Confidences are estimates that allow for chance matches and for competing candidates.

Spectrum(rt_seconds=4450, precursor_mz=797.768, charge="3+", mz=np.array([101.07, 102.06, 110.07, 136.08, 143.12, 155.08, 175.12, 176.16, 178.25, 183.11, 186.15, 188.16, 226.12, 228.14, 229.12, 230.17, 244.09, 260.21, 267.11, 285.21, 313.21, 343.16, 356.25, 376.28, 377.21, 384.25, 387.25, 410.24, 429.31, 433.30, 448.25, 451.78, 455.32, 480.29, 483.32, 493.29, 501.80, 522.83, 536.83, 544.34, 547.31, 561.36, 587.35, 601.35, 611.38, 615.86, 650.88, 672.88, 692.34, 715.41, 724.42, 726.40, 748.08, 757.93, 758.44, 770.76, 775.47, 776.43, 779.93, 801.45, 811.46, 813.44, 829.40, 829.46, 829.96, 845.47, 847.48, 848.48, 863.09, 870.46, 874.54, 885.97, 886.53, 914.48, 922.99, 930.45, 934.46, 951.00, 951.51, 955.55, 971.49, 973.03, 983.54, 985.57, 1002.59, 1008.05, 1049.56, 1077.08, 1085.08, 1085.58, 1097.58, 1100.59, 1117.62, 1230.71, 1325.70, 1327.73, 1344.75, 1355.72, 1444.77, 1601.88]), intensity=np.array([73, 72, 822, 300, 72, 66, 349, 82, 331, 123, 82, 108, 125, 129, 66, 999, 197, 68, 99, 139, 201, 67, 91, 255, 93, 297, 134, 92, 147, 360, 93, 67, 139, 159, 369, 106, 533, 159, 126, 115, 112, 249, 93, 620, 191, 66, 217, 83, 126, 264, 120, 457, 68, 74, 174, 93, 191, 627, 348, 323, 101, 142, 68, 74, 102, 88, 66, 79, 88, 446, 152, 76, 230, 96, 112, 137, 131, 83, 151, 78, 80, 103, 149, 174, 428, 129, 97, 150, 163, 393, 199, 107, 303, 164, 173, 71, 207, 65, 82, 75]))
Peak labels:
101.07: imm Q
102.06: imm E
175.12: y1
230.17: intact tag
343.16: int VQD
377.21: b1
384.25: b2-CH4SO
448.25: b2
483.32: b3-CH4SO
493.29: y6-NH3(2+)
501.80: y6(2+)
547.31: b3
601.35: int NK[+229.1629]E
611.38: b4-CH4SO
615.86: y8(2+)
672.88: y9(2+)
726.40: b5-CH4SO
757.93: y11(2+)
758.44: y4-NH3
775.47: y4
776.43: precursor-CH4SO(3+)
801.45: y12(2+)
813.44: b6-CH4SO
870.46: b7-CH4SO
874.54: y5
914.48: y14-NH3(2+)
922.99: y14(2+)
934.46: b7
983.54: b8-CH4SO
985.57: y6-NH3
1002.59: y6
1008.05: y16(2+)
1097.58: b9-CH4SO
1100.59: y7-NH3
1117.62: y7
1230.71: y8
1325.70: b11-CH4SO
1327.73: y9-NH3
1344.75: y9
1601.88: y12
Rank 1: [+229.1629]-M[+15.9949]AVQDSGLNLDQVNK[+229.1629]ER
How sure: 0.99
PTMs: a TMT 6/10/11-plex tag on the N-terminus, oxidation on M1 and a TMT 6/10/11-plex tag on K15
Intensity explained: 51%
Bonds covered: 13 of 16
Observed mass: 2390.282 Da

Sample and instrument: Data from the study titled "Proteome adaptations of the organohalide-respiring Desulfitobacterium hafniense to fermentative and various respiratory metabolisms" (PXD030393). Biological source: Desulfitobacterium hafniense DCB-2. Recorded for this sample: strain: DCB-2; material: cells; extract: OFF-Gel peptide fraction; fraction: 02. Enzyme used for proteolysis: trypsin. Acquired on Orbitrap Fusion Lumos with HCD.